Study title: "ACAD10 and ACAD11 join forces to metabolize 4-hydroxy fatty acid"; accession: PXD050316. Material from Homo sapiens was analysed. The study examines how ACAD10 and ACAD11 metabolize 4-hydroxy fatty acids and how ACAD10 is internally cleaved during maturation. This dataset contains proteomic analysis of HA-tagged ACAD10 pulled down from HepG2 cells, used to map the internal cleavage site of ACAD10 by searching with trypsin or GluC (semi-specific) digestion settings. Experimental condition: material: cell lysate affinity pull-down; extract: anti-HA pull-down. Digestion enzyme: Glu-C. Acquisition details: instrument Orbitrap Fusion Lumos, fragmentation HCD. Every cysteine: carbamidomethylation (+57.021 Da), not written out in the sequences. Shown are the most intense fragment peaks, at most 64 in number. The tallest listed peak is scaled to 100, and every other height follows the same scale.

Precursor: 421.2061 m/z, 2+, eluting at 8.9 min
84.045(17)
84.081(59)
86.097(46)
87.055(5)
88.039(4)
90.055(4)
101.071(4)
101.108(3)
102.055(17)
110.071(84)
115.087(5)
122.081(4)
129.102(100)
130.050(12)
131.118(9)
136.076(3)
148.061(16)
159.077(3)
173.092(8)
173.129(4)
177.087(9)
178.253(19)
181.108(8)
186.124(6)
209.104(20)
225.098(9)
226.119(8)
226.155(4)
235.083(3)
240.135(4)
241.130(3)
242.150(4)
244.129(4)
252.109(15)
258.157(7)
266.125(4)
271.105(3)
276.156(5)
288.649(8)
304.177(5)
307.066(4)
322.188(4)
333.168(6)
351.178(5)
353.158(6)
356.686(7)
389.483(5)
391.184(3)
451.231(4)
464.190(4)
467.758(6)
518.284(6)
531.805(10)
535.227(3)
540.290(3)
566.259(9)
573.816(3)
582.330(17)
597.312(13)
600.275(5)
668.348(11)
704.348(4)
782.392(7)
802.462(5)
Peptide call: HAIEDKE
Confidence: very strong, 99%
Alternative assignments: none
Modifications: none | Chemical formula: C35H56N10O14 | Calculated monoisotopic mass: 840.3977 Da | Mass error: -0.1 ppm | Source protein: Scaffold attachment factor B1 (SAFB, Q15424) | Protein positions: 181-187 | Protein's organism: Homo sapiens | Neutral mass: 840.398 Da | Residues whose order the peaks leave open: none
Ion assignments: 148.061 is y1+, 276.156 is y2+, 391.184 is y3+, 704.348 is y6+, 209.104 is b2+, 322.188 is b3+, 451.231 is b4+, 226.119 is b4++, 566.259 is b5+, 130.050 is y1-H2O+, 304.177 is b3-H2O+, 181.108 is a2+, 84.045 is immonium E-H2O, 84.081 is immonium K-NH3, 86.097 is immonium L/I, 88.039 is immonium D, 101.108 is immonium K, 102.055 is immonium E, 110.071 is immonium H